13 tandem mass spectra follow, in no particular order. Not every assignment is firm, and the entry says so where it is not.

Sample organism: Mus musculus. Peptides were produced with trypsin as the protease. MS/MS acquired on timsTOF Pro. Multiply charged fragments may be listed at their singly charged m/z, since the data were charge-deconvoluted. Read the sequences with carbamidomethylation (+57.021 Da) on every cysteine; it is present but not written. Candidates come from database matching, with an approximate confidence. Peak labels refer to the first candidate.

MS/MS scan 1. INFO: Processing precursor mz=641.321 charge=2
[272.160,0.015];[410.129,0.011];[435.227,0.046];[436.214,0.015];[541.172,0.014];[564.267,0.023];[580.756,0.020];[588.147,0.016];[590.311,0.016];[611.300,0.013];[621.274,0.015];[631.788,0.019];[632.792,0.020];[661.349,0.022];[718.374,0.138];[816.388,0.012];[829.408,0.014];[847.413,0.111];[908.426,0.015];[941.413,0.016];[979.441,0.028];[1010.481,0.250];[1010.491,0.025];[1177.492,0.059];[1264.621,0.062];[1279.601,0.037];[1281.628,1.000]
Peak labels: b2 = 272.160; b3 = 435.227; b4 = 564.267; y6 = 590.311; y7 = 661.349; y8 = 718.374; y9-18 = 829.408; y9 = 847.413; b9 = 979.441; y10 = 1010.481; prec = 1281.628
Best match: GK(+86.04)YEGASAEVGK
Chance of being right: 90%
Next best: n/a
Elemental formula: C55H88N14O21
Taxon: Mus musculus

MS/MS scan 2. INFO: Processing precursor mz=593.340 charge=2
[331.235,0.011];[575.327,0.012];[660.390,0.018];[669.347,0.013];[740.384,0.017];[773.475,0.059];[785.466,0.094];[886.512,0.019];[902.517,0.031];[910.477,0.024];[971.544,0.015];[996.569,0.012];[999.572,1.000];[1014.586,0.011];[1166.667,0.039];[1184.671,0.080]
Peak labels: y3 = 331.235; y5 = 660.390; int. PELK(+86.04)D = 669.347; int. PELK(+86.04)DA = 740.384; y6 = 773.475; y7 = 902.517; y8 = 999.572
Best match: SVPELK(+86.04)DALK
Chance of being right: 85%
Next best: n/a
Elemental formula: C53H92N12O18
Taxon: Mus musculus

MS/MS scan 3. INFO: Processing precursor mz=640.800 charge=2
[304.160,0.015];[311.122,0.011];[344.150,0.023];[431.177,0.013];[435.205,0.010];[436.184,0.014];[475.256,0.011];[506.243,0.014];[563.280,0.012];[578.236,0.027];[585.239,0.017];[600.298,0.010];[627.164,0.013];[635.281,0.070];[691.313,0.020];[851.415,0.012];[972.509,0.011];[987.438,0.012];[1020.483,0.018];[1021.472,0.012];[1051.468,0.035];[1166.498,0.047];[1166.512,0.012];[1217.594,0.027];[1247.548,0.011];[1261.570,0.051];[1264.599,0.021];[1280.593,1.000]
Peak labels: b3 = 475.256; y4 = 578.236; y5 = 691.313; y7 = 1020.483; prec = 1280.593
Best match: IM(+15.99)K(+86.04)DLDQCR
Chance of being right: 40%
Next best: n/a

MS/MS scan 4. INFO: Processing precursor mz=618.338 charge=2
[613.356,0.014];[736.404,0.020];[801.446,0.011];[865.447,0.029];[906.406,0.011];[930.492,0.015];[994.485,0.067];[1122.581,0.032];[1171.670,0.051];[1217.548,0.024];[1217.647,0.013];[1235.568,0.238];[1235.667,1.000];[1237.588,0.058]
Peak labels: b5 = 613.356; y5 = 736.404; y6-64 = 801.446; y6 = 865.447; y7-64 = 930.492; y7 = 994.485; y8 = 1122.581; prec = 1235.667
Best match: LKEEISK(+86.04)M(+15.99)R
Chance of being right: 35%
Next best: n/a

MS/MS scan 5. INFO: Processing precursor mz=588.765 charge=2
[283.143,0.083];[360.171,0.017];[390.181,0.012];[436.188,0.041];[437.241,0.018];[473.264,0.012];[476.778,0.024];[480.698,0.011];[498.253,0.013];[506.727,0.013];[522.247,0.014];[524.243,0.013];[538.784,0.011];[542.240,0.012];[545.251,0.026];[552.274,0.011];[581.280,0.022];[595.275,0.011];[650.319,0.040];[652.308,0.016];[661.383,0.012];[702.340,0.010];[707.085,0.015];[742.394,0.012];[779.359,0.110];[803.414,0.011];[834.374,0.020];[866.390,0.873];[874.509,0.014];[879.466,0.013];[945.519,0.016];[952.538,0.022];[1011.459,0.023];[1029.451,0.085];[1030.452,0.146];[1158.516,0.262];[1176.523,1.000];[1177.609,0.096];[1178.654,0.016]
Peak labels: a2 = 283.143; y5^2 = 390.181; y3 = 436.188; y7-17^2 = 506.727; y4 = 650.319; y5 = 779.359; y6 = 866.390; y7-18 = 1011.459; y7 = 1029.451; prec = 1176.523
Best match: FYSEK(+86.04)ECK
Chance of being right: 90%
Next best: n/a
Elemental formula: C52H77N11O18S
Taxon: Mus musculus

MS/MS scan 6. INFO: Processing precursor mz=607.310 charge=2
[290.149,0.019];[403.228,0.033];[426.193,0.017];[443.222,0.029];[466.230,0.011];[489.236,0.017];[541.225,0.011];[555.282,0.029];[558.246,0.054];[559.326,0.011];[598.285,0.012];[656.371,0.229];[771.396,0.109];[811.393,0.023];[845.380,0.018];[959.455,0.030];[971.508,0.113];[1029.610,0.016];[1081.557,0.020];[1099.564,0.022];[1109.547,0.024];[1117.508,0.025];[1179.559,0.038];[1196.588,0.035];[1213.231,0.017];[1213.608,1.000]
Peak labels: y2 = 290.149; y3 = 403.228; b3-17 = 426.193; b3 = 443.222; b4-17 = 541.225; b4 = 558.246; y5 = 559.326; y6 = 656.371; y7 = 771.396; b7 = 811.393; y8 = 971.508; y9-18 = 1081.557; y9 = 1099.564; prec = 1213.608
Best match: NQK(+72.02)DPGVLDR
Chance of being right: 90%
Next best: n/a
Elemental formula: C50H84N16O19
Taxon: Mus musculus

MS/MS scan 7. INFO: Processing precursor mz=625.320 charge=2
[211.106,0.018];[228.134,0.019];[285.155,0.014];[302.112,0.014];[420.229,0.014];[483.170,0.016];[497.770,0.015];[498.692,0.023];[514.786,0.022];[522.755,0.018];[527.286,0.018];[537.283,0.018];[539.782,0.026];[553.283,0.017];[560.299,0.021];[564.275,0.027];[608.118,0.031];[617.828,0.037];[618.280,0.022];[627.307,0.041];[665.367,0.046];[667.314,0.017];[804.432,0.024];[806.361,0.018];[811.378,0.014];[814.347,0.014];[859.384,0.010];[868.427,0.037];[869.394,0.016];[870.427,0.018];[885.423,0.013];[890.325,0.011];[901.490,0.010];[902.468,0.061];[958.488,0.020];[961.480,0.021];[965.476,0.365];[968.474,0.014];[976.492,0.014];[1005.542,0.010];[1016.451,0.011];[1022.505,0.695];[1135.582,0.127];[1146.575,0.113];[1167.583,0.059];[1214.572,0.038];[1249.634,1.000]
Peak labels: b2-17 = 211.106; b2 = 228.134; b3 = 285.155; y7-64 = 804.432; y7 = 868.427; y8 = 965.476; y9 = 1022.505; y10 = 1135.582
Best match: NLGPGM(+15.99)TK(+86.04)MAK
Chance of being right: 20%
Next best: NLGPGM(+15.99)TKMAK(+86.04) - 10%; NLGPGMTK(+86.04)M(+15.99)AK - 10%
Positional isomers that this scan does not fully resolve.

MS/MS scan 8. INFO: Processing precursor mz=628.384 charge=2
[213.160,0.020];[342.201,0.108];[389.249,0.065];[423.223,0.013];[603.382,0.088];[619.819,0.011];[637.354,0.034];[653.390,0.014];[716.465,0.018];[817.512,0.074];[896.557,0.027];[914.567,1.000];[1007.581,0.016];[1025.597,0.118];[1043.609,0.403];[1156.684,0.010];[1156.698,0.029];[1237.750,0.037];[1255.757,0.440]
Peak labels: b2 = 213.160; b3 = 342.201; y3 = 389.249; y4 = 603.382; b6 = 653.390; y5 = 716.465; y6 = 817.512; y7-18 = 896.557; y7 = 914.567; y8-18 = 1025.597; y8 = 1043.609; y9 = 1156.698; prec = 1255.757
Best match: VLEPTLK(+86.04)TLR
Chance of being right: 90%
Next best: n/a
Elemental formula: C57H102N14O17
Taxon: Mus musculus

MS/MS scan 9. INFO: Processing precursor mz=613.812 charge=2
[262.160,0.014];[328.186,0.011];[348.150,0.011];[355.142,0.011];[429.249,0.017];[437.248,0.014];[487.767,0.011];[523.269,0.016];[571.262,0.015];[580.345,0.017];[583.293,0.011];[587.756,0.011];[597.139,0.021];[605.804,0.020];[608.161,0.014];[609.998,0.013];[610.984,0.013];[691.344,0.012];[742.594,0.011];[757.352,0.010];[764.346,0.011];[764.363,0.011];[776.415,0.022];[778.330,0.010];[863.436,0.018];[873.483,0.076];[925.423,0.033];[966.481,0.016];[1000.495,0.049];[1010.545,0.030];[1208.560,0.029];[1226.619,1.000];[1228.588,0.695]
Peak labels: y5 = 429.249; y8^2 = 437.248; y7 = 776.415; y8 = 873.483; b8 = 966.481; y9 = 1010.545; prec = 1226.619
Best match: DTHPK(+72.02)FPAGGK
Chance of being right: 20%
Next best: DTHPKFPAGGK(+72.02) - 20%
Positional isomers that this scan does not fully resolve.

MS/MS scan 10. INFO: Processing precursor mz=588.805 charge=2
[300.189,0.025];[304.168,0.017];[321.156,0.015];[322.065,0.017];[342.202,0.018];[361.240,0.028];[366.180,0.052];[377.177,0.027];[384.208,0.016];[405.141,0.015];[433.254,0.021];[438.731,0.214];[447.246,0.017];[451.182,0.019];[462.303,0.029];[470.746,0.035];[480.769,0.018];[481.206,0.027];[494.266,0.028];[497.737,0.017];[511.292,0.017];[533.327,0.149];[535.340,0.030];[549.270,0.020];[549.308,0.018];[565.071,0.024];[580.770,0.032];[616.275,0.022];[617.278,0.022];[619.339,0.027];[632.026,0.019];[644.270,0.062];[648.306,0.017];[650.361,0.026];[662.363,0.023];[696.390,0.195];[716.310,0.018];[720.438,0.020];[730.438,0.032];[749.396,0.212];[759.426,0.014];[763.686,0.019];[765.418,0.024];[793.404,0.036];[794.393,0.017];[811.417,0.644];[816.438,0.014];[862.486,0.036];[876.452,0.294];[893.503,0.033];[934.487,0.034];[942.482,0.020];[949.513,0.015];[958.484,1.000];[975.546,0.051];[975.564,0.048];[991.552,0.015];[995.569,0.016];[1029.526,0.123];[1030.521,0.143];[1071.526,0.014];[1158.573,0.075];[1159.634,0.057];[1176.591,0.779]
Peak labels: y2 = 361.240; b3 = 366.180; int. DYAT = 451.182; b4 = 481.206; y4 = 533.327; a5 = 616.275; b5 = 644.270; y5 = 696.390; y6-18 = 793.404; y6-17 = 794.393; y6 = 811.417; y7 = 958.484; y8 = 1029.526; y8 M+1 = 1030.521; prec = 1176.591
Best match: FAFDYATK(+86.04)K
Chance of being right: 75%
Next best: FAFDYATKK(+86.04) - 15%
Positional isomers that this scan does not fully resolve.
Taxon: Mus musculus

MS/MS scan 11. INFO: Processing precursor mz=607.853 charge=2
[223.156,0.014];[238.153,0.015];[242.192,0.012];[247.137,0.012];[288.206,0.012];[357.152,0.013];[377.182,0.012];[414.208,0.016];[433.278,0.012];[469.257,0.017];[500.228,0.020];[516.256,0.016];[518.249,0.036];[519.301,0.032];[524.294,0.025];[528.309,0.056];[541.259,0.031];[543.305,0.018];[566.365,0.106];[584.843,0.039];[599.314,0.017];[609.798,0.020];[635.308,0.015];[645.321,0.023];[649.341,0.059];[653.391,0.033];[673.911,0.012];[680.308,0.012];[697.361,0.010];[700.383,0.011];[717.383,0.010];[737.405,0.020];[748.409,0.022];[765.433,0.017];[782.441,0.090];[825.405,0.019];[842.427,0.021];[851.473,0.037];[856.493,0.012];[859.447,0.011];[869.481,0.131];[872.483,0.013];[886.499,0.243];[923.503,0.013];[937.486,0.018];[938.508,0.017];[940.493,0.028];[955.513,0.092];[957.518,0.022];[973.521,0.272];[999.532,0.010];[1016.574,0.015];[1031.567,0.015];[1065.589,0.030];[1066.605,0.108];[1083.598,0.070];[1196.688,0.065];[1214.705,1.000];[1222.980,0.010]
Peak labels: int. SESK(+86.04) = 518.249; int. PQVSE = 541.259; b5 = 566.365; y5 = 649.341; b6 = 653.391; y6 = 748.409; b7 = 782.441; b8-18 = 851.473; y7-17 = 859.447; b8 = 869.481; y8-18 = 955.513; y8 = 973.521; b9-18 = 1065.589; b9 = 1083.598; prec = 1214.705
Best match: LKPQVSESK(+86.04)L
Chance of being right: 90%
Next best: n/a
Elemental formula: C54H95N13O18
Taxon: Mus musculus

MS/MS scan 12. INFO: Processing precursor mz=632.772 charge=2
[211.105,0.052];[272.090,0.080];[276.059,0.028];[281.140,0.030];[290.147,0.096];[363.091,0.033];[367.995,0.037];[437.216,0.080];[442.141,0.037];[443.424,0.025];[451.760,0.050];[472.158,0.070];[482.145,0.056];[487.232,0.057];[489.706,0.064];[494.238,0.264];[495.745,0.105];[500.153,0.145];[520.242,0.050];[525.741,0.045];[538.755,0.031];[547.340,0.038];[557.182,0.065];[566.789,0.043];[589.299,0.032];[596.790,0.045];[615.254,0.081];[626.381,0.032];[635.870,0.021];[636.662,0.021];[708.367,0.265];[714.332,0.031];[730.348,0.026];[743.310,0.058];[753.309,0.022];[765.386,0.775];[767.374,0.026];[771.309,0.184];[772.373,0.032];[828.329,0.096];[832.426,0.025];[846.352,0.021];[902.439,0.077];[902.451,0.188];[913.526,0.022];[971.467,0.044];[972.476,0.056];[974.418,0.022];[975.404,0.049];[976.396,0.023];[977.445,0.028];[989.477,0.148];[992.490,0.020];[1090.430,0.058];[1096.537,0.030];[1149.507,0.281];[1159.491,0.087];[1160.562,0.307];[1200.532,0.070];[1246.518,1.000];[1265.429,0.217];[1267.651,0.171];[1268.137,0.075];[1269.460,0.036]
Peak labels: y2 = 290.147; b3 = 363.091; y3 = 437.216; a4 = 472.158; b4-18 = 482.145; y4 = 494.238; b4 = 500.153; b5 = 557.182; y5 = 708.367; a6 = 743.310; b6-18 = 753.309; y6 = 765.386; b6 = 771.309; b7 = 828.329; y7 = 902.451; y8-18 = 971.467; b8 = 975.404; y8 = 989.477; b9 = 1090.430; y9 = 1149.507
Best match: DCSHGK(+86.04)GFDR
Chance of being right: 90%
Next best: n/a
Elemental formula: C51H77N17O19S
Taxon: Mus musculus

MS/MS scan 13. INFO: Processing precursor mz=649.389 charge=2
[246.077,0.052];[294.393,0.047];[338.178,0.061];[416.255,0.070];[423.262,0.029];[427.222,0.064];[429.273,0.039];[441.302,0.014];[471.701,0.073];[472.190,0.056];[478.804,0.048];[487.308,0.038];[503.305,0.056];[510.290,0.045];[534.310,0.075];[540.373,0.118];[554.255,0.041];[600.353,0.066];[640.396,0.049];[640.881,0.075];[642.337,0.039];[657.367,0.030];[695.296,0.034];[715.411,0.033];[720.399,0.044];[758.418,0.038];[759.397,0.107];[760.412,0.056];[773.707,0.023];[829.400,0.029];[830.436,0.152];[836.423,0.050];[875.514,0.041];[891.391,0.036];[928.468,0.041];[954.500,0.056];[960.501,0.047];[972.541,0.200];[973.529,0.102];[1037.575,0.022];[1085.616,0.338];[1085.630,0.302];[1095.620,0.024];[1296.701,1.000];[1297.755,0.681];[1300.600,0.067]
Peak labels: y3 = 423.262; int. LK(+86.04)T = 429.273; y4 = 510.290; y8-18^2 = 534.310; b4 = 540.373; prec-18^2 = 640.396; prec-17^2 = 640.881; y5 = 657.367; y6 = 758.418; b7 = 875.514; y7 = 972.541; y8 = 1085.630
Best match: VILK(+86.04)TFSLYK
Chance of being right: 90%
Next best: n/a
Elemental formula: C64H104N12O16
Taxon: Mus musculus